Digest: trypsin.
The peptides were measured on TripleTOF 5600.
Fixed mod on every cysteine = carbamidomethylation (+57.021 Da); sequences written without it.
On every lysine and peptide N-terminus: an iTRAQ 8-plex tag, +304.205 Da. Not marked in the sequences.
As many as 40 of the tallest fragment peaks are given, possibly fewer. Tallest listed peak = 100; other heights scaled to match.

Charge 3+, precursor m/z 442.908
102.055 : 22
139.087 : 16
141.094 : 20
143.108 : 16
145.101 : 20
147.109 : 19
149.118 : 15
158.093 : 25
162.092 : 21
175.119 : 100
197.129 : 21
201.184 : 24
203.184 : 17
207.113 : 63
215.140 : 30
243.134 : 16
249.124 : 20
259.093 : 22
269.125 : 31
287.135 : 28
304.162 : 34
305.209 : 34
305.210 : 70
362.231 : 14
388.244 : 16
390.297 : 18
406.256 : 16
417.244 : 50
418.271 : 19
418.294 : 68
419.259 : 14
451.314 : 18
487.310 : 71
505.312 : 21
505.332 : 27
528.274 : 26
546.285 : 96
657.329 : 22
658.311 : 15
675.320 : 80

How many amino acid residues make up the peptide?
Residues: 8.

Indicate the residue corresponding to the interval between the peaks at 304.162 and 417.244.
The observed gap, 113.082, agrees with the residue mass of leucine or isoleucine (L/I), 113.084.

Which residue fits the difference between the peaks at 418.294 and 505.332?
That is a gap of 87.038, so it matches serine (S) (residue mass 87.032).

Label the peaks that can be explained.
175.119	y1 +R
304.162	y2 +E
417.244	y3 +I
546.285	y4 +E
675.320	y5 +E
418.294	b1 +L
505.332	b2 +S
158.093	y1-NH3
287.135	y2-NH3
528.274	y4-H2O
657.329	y5-H2O
658.311	y5-NH3
487.310	b2-H2O
390.297	a1
215.140	int(EI-CO)
243.134	int(EI)
259.093	int(EE)
102.055	immonium E
305.210	tag ion

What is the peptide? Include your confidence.
LSFEEIER (secure)

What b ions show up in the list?
b1 and b2.

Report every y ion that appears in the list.
y1, y2, y3, y4 and y5.